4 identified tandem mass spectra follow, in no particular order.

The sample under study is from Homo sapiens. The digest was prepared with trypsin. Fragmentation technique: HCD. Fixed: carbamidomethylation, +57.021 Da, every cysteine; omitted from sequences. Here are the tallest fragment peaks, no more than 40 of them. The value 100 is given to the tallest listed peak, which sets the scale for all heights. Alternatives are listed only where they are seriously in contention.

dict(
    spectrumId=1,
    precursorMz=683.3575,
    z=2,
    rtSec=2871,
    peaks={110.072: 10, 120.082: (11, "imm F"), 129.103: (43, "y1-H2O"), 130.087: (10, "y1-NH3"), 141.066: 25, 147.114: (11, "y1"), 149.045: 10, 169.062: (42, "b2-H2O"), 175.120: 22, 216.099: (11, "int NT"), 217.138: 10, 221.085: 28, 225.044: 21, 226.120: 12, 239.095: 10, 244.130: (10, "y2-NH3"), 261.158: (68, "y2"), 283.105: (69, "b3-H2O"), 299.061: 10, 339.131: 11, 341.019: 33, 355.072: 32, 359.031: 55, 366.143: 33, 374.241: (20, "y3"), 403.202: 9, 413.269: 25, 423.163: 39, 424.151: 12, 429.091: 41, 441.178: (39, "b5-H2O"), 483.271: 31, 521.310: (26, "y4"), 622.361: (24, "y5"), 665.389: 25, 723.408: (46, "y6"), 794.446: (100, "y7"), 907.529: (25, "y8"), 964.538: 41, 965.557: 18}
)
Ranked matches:
- (+42.01)-SGNTGIATTFINK | 0.99
Chemical formula: C59H96N16O21
Organism: Homo sapiens
Residues the ladder does not order: S1-G5

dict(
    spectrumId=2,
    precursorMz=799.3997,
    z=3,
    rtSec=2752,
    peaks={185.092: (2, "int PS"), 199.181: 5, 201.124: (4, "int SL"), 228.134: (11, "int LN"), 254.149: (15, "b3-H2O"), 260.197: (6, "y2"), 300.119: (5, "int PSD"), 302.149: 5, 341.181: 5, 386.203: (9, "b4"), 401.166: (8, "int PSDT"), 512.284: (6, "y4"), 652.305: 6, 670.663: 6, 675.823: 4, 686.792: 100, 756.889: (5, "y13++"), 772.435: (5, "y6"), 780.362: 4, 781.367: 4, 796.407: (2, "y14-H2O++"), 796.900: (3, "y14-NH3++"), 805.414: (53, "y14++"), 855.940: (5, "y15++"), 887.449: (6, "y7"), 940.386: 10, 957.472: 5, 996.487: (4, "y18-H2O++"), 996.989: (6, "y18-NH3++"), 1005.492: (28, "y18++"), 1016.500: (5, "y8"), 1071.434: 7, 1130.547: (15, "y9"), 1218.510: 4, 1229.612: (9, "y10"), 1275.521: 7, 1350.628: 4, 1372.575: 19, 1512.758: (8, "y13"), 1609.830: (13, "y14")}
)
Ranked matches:
- ASLNPSDTPPSVVNEDFLHDLK with an M+1 precursor | 0.90
Chemical formula: C105H163N27O37
Organism: Homo sapiens
Residues the ladder does not order: A1-N4, P5-D7, P10-V12, F17-L18, H19-D20, L21-K22

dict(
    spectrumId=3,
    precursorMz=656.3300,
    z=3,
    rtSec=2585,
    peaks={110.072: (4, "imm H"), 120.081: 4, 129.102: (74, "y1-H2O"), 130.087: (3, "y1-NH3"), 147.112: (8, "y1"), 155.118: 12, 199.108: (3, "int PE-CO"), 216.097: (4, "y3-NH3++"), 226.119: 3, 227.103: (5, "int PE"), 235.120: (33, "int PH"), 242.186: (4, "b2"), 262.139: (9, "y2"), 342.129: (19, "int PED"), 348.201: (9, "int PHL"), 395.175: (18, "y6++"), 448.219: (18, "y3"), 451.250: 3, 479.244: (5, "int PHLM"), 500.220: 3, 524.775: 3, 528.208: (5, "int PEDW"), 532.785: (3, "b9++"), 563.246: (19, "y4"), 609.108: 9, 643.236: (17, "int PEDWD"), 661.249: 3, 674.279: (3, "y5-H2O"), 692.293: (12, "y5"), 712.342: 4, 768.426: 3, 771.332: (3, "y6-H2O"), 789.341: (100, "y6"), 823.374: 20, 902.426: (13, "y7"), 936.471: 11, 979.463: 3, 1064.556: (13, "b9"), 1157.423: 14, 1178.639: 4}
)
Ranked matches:
- IKPHLMSQELPEDWDK with an M+1 precursor | 0.90
Chemical formula: C88H136N22O27S
Organism: Homo sapiens
Residues the ladder does not order: I1-K2, P3-E9

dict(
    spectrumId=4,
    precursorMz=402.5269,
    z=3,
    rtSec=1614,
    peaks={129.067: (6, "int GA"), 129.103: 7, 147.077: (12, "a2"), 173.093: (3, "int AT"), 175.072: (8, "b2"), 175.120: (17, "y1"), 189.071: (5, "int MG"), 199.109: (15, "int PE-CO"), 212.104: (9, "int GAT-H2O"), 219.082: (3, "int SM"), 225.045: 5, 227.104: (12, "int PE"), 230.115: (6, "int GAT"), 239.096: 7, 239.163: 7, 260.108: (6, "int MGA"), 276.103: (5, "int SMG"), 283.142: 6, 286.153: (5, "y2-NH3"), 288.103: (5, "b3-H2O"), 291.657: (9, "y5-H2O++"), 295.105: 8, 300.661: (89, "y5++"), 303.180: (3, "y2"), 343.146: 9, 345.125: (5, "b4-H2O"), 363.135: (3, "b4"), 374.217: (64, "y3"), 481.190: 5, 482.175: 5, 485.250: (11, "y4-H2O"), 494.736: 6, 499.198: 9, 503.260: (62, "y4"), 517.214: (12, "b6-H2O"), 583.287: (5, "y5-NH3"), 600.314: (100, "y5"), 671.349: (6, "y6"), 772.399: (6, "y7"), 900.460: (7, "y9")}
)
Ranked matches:
- SSMGATAPEAQR | 0.99
Chemical formula: C47H80N16O19S
Organism: Homo sapiens
Residues the ladder does not order: none